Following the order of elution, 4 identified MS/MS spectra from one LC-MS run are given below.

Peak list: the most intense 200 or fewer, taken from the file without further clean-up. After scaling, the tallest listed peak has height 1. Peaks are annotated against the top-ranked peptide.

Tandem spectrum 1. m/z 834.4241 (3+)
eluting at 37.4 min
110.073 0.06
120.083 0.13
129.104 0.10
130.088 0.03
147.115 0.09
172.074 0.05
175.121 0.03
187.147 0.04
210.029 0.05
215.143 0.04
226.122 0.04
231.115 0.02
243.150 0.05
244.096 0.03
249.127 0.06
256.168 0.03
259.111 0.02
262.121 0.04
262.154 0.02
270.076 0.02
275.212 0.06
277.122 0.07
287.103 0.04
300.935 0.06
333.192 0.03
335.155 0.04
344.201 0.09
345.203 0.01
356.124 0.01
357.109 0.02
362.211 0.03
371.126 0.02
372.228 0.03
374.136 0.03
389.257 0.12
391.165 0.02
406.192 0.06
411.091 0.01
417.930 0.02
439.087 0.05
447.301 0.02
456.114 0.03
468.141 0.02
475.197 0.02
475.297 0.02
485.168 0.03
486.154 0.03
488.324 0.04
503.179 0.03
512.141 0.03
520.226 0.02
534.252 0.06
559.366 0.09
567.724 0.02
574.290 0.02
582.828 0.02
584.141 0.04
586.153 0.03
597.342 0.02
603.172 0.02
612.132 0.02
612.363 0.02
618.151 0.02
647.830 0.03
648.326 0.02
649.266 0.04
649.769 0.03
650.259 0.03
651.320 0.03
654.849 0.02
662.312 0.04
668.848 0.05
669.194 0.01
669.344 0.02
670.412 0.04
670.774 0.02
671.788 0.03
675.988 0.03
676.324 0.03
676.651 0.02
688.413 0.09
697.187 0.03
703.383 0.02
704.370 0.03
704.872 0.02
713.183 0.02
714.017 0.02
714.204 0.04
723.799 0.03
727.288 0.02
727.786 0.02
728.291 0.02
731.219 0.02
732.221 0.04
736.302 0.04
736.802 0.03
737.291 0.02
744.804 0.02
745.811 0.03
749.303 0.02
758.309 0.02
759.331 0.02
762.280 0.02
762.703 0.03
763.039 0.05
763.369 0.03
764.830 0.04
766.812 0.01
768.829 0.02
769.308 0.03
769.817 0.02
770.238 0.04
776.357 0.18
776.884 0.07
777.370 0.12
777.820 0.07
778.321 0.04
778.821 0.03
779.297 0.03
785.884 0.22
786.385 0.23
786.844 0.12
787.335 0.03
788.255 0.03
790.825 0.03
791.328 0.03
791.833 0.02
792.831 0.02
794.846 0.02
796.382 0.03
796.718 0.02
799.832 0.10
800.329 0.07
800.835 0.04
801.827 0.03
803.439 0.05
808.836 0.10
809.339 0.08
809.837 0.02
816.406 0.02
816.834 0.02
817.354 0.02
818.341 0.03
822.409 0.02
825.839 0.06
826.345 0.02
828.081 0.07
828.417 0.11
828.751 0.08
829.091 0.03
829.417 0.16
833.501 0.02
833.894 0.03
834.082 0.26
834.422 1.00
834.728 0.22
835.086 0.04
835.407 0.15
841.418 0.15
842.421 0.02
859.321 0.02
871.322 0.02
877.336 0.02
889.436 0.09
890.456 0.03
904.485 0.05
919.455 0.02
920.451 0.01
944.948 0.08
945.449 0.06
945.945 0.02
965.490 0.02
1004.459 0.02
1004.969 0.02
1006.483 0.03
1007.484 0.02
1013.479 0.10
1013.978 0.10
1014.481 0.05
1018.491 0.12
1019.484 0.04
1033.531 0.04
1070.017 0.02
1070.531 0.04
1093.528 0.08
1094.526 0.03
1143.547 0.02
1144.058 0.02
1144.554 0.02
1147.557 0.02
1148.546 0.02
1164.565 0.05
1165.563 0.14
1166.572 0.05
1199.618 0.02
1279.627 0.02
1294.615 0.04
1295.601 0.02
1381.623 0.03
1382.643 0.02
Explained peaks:
175.121,y1 +R
262.154,y2 +S
333.192,y3 +A
703.383,y6 +QLE
919.455,y8 +SE
1006.483,y9 +S
1093.528,y10 +S
1164.565,y11 +A
651.320,y12^2 +H
944.948,y17^2
1013.479,y18^2 +H
1070.017,y19^2 +I
1143.547,y20^2 +F
762.703,y20^3
215.143,b2 +LT
362.211,b3 +F
475.297,b4 +I
612.363,b5 +H
1199.618,b10
668.848,b11^2 +H
704.370,b12^2 +A
1004.459,y18-H2O^2
344.201,b3-H2O
187.147,a2
447.301,a4
828.081,parent-H2O^3
834.082,parent^3
110.073,H immonium
120.083,F immonium
345.203,b3-H2O 13C
669.344,b11^2 13C
704.872,b12^2 13C
763.039,y20^3 13C
763.369,y20^3 13C2
828.417,parent-H2O^3 13C
828.751,parent-H2O^3 13C2
829.091,parent-H2O^3 13C3
834.422,parent^3 13C
920.451,y8 13C
945.449,y17^2 13C
945.945,y17^2 13C2
1004.969,y18-H2O^2 13C
1007.484,y9 13C
1013.978,y18^2 13C
1014.481,y18^2 13C2
1094.526,y10 13C
1144.058,y20^2 13C
1144.554,y20^2 13C2
1165.563,y11 13C
1166.572,y11 13C2
Top hit: LTFIHTQQTEHASSSEQLEASR picked at isotope +1, almost certain
Molecular formula: C105H166N32O39
Cleavages seen: 13 of 21

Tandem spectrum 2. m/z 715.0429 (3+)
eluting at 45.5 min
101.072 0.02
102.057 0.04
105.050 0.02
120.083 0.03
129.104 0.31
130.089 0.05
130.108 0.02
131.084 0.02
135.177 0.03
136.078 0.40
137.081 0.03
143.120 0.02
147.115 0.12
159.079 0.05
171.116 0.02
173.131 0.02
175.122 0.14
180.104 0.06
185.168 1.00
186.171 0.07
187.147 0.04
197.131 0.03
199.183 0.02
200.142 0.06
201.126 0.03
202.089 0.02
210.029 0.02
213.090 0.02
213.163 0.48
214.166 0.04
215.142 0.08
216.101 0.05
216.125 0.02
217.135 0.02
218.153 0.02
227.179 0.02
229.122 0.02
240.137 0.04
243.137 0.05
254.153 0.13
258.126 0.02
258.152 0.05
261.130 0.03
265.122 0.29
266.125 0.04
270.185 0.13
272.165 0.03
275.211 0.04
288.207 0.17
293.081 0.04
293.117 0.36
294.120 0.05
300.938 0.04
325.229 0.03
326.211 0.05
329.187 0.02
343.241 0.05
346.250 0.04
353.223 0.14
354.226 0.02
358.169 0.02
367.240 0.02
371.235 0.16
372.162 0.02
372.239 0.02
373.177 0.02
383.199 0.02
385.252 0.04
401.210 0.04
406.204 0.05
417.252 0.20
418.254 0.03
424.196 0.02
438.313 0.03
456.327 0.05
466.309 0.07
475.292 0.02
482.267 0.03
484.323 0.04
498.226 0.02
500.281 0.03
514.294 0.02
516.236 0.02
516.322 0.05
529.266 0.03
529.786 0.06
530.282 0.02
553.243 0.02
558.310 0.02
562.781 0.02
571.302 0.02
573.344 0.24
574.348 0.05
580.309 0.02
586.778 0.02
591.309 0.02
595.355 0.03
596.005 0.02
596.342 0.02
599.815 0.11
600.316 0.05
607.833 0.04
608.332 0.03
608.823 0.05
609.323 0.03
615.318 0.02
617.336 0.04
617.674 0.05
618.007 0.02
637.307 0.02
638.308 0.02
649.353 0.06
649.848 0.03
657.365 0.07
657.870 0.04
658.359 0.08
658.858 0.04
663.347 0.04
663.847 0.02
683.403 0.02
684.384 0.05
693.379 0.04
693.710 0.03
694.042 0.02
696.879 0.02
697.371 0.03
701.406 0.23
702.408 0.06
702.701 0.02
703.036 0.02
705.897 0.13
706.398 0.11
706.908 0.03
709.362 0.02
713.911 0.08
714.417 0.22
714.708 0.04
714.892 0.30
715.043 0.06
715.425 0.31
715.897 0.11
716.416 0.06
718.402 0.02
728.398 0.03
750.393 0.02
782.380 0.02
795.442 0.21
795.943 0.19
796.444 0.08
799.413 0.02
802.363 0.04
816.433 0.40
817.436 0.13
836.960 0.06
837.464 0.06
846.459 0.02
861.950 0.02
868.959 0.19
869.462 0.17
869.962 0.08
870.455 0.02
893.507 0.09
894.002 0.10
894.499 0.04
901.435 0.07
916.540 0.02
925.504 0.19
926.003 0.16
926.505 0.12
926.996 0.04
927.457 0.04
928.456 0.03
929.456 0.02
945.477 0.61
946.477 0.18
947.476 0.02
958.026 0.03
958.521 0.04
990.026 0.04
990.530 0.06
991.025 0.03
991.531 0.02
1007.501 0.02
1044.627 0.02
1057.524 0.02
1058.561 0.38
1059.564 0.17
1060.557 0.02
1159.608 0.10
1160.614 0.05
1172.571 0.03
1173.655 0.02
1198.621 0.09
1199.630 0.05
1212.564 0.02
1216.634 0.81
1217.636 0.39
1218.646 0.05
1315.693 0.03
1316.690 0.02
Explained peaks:
147.115,y1 +K
275.211,y2 +K
346.250,y3 +A
475.292,y4 +E
1058.561,y9
529.786,y9^2
607.833,y10^2 +R
657.365,y11^2 +V
795.442,y13^2 +YI
868.959,y14^2 +M(ox)
925.504,y15^2 +I
617.336,y15^3
990.026,y16^2 +E
293.117,b2 +YE
406.204,b3 +I
553.243,b4 +M(ox)
591.309,b9^2
129.104,y1-H2O
130.089,y1-NH3
836.960,y14-CH4SO^2
893.507,y15-CH4SO^2
958.026,y16-CH4SO^2
265.122,a2
693.379,parent-CH4SO^3
714.708,parent^3
102.057,E immonium
136.078,Y immonium
130.108,y1-H2O 13C
137.081,Y immonium 13C
266.125,a2 13C
294.120,b2 13C
530.282,y9^2 13C
608.332,y10^2 13C
617.674,y15^3 13C
618.007,y15^3 13C2
657.870,y11^2 13C
693.710,parent-CH4SO^3 13C
694.042,parent-CH4SO^3 13C2
715.043,parent^3 13C
795.943,y13^2 13C
796.444,y13^2 13C2
837.464,y14-CH4SO^2 13C
869.462,y14^2 13C
869.962,y14^2 13C2
894.002,y15-CH4SO^2 13C
894.499,y15-CH4SO^2 13C2
926.003,y15^2 13C
926.505,y15^2 13C2
958.521,y16-CH4SO^2 13C
990.530,y16^2 13C
991.025,y16^2 13C2
991.531,y16^2 13C3
1059.564,y9 13C
Top hit: YEIM(ox)YIVRPDIEEEAKK picked at isotope +1, almost certain
Molecular formula: C96H152N22O31S
Cleavages seen: 12 of 16

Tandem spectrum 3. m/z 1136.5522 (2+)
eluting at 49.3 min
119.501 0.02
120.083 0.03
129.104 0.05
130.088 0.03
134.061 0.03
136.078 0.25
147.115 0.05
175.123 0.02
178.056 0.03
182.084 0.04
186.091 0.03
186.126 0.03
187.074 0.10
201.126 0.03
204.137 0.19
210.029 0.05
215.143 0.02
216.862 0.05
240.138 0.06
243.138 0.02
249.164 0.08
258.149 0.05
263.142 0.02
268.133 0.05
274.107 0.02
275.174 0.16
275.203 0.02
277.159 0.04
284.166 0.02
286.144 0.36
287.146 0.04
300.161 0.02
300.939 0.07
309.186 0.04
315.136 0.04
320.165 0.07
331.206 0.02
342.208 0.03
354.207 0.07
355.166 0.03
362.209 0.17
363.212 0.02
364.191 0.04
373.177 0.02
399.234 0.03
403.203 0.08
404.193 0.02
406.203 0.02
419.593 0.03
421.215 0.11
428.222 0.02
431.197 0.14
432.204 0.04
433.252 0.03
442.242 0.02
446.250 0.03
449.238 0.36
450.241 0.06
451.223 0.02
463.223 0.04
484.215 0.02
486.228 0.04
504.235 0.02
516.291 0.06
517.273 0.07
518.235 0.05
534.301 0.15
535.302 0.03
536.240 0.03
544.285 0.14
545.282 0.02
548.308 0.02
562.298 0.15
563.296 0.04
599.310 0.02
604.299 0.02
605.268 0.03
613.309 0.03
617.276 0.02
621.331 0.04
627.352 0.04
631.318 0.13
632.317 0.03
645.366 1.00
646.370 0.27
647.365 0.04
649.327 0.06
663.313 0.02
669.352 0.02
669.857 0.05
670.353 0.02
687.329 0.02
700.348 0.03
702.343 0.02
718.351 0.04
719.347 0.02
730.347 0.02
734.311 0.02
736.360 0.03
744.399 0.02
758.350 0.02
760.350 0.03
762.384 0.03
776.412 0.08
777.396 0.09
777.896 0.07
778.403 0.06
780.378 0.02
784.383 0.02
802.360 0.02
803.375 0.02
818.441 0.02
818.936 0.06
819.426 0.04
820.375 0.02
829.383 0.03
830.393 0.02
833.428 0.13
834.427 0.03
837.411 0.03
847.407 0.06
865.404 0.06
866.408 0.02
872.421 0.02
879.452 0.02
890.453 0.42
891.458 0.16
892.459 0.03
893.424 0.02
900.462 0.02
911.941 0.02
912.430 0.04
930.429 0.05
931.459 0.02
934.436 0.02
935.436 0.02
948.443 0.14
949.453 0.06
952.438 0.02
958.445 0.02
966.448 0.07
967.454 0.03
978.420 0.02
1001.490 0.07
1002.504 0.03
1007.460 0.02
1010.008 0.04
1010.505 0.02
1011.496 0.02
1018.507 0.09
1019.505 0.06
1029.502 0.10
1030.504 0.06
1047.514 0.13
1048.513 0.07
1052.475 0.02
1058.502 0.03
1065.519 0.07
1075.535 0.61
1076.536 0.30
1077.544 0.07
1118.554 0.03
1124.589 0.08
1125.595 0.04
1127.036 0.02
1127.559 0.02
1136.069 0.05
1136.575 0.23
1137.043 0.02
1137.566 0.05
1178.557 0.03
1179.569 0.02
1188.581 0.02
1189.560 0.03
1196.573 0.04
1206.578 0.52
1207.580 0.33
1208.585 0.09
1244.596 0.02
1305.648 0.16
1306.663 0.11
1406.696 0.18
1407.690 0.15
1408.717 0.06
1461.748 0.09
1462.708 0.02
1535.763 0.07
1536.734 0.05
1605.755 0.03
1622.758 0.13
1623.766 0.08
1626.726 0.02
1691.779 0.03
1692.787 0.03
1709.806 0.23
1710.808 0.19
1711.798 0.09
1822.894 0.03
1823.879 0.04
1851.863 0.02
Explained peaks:
147.115,y1 +K
204.137,y2 +G
275.174,y3 +A
362.209,y4 +S
449.238,y5 +S
548.308,y6 +V
645.366,y7 +P
776.412,y8 +M
833.428,y9 +G
890.453,y10 +G
1018.507,y11 +Q
1075.535,y12 +G
1206.578,y13 +M
1305.648,y14 +V
1406.696,y15 +T
1622.758,y17 +SE
1709.806,y18 +S
1822.894,y19 +I
911.941,y19^2
187.074,b2 +EG
286.144,b3 +V
562.298,b5 +YI
649.327,b6 +S
736.360,b7 +S
865.404,b8 +E
966.448,b9 +T
1065.519,b10 +V
1196.573,b11 +M
1626.726,b16
129.104,y1-H2O
130.088,y1-NH3
186.126,y2-H2O
627.352,y7-H2O
1001.490,y11-NH3
1058.502,y12-NH3
1188.581,y13-H2O
1189.560,y13-NH3
1605.755,y17-NH3
803.375,y17-NH3^2
1691.779,y18-H2O
1692.787,y18-NH3
268.133,b3-H2O
431.197,b4-H2O
544.285,b5-H2O
631.318,b6-H2O
718.351,b7-H2O
948.443,b9-H2O
1047.514,b10-H2O
1178.557,b11-H2O
258.149,a3
534.301,a5
621.331,a6
837.411,a8
1127.036,parent-H2O^2
186.091,internal GQ
201.126,internal IS
249.164,internal YI-CO
263.142,internal VY
277.159,internal YI
284.166,internal PVS
320.165,internal GVY
364.191,internal YIS
433.252,internal GVYI
451.223,internal YISS
136.078,Y immonium
287.146,b3 13C
363.212,y4 13C
432.204,b4-H2O 13C
450.241,y5 13C
535.302,a5 13C
563.296,b5 13C
632.317,b6-H2O 13C
646.370,y7 13C
834.427,y9 13C
866.408,b8 13C
891.458,y10 13C
892.459,y10 13C2
949.453,b9-H2O 13C
967.454,b9 13C
1019.505,y11 13C
1048.513,b10-H2O 13C
1076.536,y12 13C
1077.544,y12 13C2
1179.569,b11-H2O 13C
1207.580,y13 13C
1208.585,y13 13C2
1306.663,y14 13C
1407.690,y15 13C
1623.766,y17 13C
1710.808,y18 13C
1711.798,y18 13C2
Top hit: EGVYISSETVMGQGGMPVSSAGK picked at isotope +1, almost certain
Molecular formula: C95H155N25O35S2
Cleavages seen: 21 of 22

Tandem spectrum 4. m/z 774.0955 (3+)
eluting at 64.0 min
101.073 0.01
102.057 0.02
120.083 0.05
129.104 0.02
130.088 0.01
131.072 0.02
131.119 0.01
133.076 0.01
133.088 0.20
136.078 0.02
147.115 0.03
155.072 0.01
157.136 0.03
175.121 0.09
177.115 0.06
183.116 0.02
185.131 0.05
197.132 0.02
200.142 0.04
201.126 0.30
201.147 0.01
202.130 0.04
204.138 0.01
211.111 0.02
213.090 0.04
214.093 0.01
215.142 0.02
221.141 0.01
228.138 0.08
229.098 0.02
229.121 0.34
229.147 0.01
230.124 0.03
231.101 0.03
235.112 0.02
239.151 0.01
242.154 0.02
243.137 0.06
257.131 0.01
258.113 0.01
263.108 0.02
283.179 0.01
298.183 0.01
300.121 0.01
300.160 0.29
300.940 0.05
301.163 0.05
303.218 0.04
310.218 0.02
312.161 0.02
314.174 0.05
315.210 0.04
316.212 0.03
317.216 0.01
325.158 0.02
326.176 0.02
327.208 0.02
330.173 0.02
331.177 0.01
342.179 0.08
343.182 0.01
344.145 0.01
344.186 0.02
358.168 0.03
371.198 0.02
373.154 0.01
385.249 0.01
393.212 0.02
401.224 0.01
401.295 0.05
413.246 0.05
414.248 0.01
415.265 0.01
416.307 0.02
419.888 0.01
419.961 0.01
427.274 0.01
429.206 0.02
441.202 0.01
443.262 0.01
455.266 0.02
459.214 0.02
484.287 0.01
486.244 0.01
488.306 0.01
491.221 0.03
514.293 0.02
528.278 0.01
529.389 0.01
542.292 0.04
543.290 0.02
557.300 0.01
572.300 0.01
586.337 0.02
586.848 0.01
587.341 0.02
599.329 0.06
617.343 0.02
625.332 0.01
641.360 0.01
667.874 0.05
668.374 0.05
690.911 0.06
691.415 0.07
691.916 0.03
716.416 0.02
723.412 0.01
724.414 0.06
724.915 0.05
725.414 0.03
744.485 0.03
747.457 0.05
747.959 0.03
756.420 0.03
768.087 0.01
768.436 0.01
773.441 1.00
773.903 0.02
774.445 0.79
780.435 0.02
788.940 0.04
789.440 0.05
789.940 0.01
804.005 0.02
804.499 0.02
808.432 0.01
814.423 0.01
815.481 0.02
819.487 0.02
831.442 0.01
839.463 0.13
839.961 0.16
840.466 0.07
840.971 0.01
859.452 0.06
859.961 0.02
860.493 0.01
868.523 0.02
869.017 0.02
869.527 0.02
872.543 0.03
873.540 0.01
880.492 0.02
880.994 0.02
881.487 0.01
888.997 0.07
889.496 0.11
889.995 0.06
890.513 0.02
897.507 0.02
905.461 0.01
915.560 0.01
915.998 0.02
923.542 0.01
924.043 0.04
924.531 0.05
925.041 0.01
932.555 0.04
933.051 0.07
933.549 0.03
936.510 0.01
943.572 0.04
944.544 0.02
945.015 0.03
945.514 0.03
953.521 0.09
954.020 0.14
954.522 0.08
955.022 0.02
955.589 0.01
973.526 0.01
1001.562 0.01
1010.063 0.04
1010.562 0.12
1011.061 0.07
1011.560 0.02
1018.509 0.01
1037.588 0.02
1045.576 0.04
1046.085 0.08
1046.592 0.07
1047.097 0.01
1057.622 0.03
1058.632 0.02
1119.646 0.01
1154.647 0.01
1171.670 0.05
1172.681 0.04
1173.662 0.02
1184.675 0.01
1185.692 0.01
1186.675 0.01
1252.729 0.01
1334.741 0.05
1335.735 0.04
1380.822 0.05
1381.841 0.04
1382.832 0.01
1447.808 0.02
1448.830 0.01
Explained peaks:
175.121,y1 +R
303.218,y2 +K
416.307,y3 +I
529.389,y4 +L
744.485,y6 +SQ
872.543,y7 +Q
943.572,y8 +A
1057.622,y9 +N
1171.670,y10 +N
586.337,y10^2
1334.741,y11 +Y
667.874,y11^2
1447.808,y12 +L
724.414,y12^2
788.940,y13^2 +E
839.463,y14^2 +T
888.997,y15^2 +V
953.521,y16^2 +E
1010.063,y17^2 +L
1045.576,y18^2 +A
229.121,b2 +DL
300.160,b3 +A
413.246,b4 +L
542.292,b5 +E
641.360,b6 +V
200.142,y3-NH3^2
1154.647,y10-NH3
780.435,y13-NH3^2
880.492,y15-NH3^2
945.015,y16-NH3^2
1001.562,y17-NH3^2
211.111,b2-H2O
201.126,a2
385.249,a4
514.293,a5
157.136,internal LA-CO
185.131,internal LA
213.090,internal TE-H2O
215.142,internal LE-CO
229.098,internal NN
231.101,internal TE
242.154,internal QL
243.137,internal LE
312.161,internal EVT-H2O
314.174,internal ALE
326.176,internal TEL-H2O
330.173,internal EVT
344.186,internal TEL
459.214,internal EVTE
101.073,Q immonium
102.057,E immonium
136.078,Y immonium
202.130,a2 13C
214.093,internal TE-H2O 13C
230.124,b2 13C
301.163,b3 13C
414.248,b4 13C
668.374,y11^2 13C
724.915,y12^2 13C
725.414,y12^2 13C2
789.440,y13^2 13C
789.940,y13^2 13C2
839.961,y14^2 13C
840.466,y14^2 13C2
840.971,y14^2 13C3
873.540,y7 13C
880.994,y15-NH3^2 13C
889.496,y15^2 13C
889.995,y15^2 13C2
945.514,y16-NH3^2 13C
954.020,y16^2 13C
954.522,y16^2 13C2
955.022,y16^2 13C3
1010.562,y17^2 13C
1011.061,y17^2 13C2
1011.560,y17^2 13C3
1046.085,y18^2 13C
1046.592,y18^2 13C2
1047.097,y18^2 13C3
1058.632,y9 13C
1172.681,y10 13C
1335.735,y11 13C
Top hit: DLALEVTELYNNAQSQLIKR picked at isotope +2, almost certain
Molecular formula: C101H168N28O34
Cleavages seen: 17 of 19

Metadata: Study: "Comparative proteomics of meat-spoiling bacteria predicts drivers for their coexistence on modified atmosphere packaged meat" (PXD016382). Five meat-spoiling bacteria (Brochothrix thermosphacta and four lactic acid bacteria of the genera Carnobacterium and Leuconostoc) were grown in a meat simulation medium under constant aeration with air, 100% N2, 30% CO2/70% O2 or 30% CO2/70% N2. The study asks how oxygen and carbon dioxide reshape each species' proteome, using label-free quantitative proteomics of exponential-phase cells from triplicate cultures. Sample conditions: material: bacterial cells; medium: meat simulation medium; time: exponential growth phase. Cleaved with trypsin. Run on Q Exactive HF-X, fragmented with HCD.